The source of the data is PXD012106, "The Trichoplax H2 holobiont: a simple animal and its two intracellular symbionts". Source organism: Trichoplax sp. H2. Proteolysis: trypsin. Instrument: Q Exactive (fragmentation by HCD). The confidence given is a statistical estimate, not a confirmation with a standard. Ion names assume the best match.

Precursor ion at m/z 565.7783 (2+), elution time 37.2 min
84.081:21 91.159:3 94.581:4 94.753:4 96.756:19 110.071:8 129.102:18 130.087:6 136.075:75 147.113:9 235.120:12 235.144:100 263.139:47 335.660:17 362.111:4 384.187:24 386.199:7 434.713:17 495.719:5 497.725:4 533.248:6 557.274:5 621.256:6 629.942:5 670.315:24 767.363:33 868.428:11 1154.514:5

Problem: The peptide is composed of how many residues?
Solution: Peptide length = 9 residues.

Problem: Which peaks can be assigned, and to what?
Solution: 84.08 is imm(K-NH3), 110.07 is imm(H), 129.10 is y1-H2O+, 130.09 is y1-NH3+, 136.08 is imm(Y), 147.11 is y1+, 235.12 is internal PH, 235.14 is a2+, 263.14 is b2+, 335.66 is y5++, 384.19 is y6++, 386.20 is y3-H2O+, 434.71 is y7++, 533.25 is y4+, 670.32 is y5+, 767.36 is y6+, 868.43 is y7+

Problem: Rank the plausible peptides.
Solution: {"YVTPHEQEK": 0.99}

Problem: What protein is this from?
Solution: Uncharacterized protein (TRIADDRAFT_62006, B3SCK6, Trichoplax adhaerens), residues 1180 to 1188.

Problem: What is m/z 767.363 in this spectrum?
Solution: m/z 767.363 is labelled y6+, which refers to the last 6 residues (PHEQEK), charge 1+.